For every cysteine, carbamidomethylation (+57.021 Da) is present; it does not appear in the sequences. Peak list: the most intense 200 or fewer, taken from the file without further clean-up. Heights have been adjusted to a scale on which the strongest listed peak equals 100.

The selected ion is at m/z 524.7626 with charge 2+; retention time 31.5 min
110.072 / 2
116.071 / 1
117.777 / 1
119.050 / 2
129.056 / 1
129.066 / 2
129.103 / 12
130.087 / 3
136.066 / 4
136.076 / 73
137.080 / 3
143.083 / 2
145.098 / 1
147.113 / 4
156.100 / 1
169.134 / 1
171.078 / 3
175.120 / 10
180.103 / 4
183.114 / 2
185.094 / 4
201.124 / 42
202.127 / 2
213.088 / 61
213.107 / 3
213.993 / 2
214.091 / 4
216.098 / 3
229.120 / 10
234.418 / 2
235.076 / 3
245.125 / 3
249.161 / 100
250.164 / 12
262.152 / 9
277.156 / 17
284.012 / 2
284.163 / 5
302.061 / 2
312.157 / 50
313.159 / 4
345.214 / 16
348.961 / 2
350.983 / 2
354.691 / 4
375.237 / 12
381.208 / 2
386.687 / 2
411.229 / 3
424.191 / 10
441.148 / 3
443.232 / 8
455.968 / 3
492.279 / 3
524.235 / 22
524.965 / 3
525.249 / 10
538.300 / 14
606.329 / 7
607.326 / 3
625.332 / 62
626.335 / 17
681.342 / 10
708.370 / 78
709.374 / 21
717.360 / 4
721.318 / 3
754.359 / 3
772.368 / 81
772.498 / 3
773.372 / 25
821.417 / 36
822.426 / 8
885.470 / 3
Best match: YIM(ox)SYISR
How sure: 0.99
PTMs: oxidation on M3
Elemental formula: C47H73N11O14S
Error: +4.5 ppm
Bond coverage: 7 of 7
Protein: Unconventional myosin-Ie (MYO1E, Q12965)
Location: 124-131
Taxon: Homo sapiens
Observed mass: 1047.511 Da
Order not fixed by the main ion series: none
Ion assignments: a(2) (249.161), y(6) (772.368), y(6)-CH4SO (708.370), immonium Y (136.076), y(5) (625.332), internal IS (201.124), y(6) 13C (773.372), y(6)-CH4SO 13C (709.374), b(2) (277.156), y(5) 13C (626.335), y(4) (538.300), a(2) 13C (250.164), y(3) (375.237), y(1) (175.120), b(3) (424.191), y(2) (262.152), y(7)(2+) (443.232), y(6)-CH4SO(2+) (354.691), immonium Y 13C (137.080), y(7)-CH4SO(2+) (411.229), internal M(ox)S (235.076), y(2)-NH3 (245.125), y(6)-H2O (754.359), y(6)(2+) (386.687), internal IS 13C (202.127), internal IS-H2O (183.114)

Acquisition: Organism: Homo sapiens. The proteins were cleaved with trypsin. MS2 fragmentation method: HCD.